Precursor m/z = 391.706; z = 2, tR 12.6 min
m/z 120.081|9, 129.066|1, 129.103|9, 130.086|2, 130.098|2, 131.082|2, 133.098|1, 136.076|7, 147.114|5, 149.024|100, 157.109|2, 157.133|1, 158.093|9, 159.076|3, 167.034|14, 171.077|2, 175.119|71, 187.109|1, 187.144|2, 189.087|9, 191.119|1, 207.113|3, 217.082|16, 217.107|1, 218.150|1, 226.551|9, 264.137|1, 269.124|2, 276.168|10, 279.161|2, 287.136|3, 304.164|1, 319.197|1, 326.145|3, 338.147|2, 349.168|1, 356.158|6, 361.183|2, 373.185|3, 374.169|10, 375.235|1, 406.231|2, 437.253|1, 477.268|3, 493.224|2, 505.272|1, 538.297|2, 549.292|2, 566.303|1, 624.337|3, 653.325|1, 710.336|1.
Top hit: GTFASTAK (90%)
Molecular formula: C34H55N9O12 | Bonds covered: 6 of 7 | Observed mass: 781.397 Da | Stretches of unproven order: G1-T2
Explained peaks: 147.11 y1; 218.15 y2; 319.20 y3; 406.23 y4; 477.27 y5; 624.34 y6; 159.08 b2; 129.10 y1-H2O; 130.09 y1-NH3; 131.08 a2; 120.08 imm. F

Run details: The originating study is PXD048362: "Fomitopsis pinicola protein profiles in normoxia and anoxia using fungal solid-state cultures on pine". Sample from Fomitopsis pinicola. The protein sample was treated with trypsin for digestion. The mass spectrometer used for acquisition was Orbitrap Exploris 480.